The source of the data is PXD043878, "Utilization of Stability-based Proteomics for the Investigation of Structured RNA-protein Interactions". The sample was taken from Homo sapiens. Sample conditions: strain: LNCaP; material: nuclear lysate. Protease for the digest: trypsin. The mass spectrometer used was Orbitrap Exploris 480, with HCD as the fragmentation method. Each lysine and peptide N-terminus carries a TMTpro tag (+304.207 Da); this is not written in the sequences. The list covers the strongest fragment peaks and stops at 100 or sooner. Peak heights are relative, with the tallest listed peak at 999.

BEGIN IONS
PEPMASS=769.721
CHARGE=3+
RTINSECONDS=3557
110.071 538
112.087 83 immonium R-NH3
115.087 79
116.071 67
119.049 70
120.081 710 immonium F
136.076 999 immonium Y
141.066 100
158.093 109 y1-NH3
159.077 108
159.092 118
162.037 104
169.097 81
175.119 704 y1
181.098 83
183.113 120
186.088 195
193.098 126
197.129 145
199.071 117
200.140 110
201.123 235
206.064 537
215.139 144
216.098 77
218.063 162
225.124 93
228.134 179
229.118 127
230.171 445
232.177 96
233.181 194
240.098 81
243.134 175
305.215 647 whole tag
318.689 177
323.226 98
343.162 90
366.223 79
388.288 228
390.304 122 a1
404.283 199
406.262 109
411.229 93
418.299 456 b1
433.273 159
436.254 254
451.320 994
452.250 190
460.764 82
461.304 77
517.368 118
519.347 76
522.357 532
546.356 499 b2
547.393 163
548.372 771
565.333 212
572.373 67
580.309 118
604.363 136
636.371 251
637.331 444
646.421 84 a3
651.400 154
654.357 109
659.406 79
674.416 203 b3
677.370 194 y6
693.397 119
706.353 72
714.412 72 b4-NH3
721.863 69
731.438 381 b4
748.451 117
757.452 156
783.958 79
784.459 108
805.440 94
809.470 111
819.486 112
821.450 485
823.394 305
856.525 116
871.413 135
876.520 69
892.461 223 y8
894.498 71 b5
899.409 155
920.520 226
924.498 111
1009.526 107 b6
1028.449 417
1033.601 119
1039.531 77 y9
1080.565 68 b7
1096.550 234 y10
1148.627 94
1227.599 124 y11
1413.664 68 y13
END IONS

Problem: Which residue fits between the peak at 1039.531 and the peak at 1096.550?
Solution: Subtraction gives 57.019, which matches the residue mass of glycine (G) (57.021).

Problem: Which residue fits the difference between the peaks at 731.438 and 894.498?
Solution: Spacing 163.060 -> tyrosine (Y), residue mass 163.063.

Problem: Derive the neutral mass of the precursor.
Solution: (m/z − 1.00728) × 3 = 2306.141 Da.

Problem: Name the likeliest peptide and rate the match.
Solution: LQQGYN[Deamidated]AMGFSQGGQFLR (prob. 99%)

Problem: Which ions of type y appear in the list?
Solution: y1, y6, y8, y9, y10, y11 and y13.

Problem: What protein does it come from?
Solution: Palmitoyl-protein thioesterase 1 (PPT1, P50897), residues 105 to 122.

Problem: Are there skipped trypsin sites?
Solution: No site was missed.

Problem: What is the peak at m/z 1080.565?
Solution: The ion at m/z 1080.565 is b7, corresponding to the first 7 residues (LQQGYNA), charge 1+.